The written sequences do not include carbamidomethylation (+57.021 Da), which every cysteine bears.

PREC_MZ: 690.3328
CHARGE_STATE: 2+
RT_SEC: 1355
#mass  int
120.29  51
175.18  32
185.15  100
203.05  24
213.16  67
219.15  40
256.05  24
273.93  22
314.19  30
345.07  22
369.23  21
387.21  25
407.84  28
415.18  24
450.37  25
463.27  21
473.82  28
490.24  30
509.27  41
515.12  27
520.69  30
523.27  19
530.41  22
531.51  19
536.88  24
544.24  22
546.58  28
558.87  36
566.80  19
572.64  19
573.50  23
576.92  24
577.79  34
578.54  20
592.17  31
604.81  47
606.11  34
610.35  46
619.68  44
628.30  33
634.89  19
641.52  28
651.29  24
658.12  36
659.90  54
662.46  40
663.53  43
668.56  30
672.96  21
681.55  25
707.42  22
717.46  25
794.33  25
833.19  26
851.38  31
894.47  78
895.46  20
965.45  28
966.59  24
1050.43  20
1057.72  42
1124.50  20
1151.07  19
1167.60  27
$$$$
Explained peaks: -
ID: not identified

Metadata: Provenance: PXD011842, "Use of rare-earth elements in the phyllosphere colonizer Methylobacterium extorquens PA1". The material is from Methylorubrum extorquens PA1. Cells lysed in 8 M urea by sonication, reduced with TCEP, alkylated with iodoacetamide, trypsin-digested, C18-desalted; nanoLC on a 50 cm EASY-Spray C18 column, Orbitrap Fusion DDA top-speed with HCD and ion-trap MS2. Sample details: strain: PA1; material: bacterial cells. For digestion, trypsin was used. Tandem mass spectra were obtained on Orbitrap Fusion by means of HCD fragmentation. Expect fragment mass errors of up to 0.5 m/z.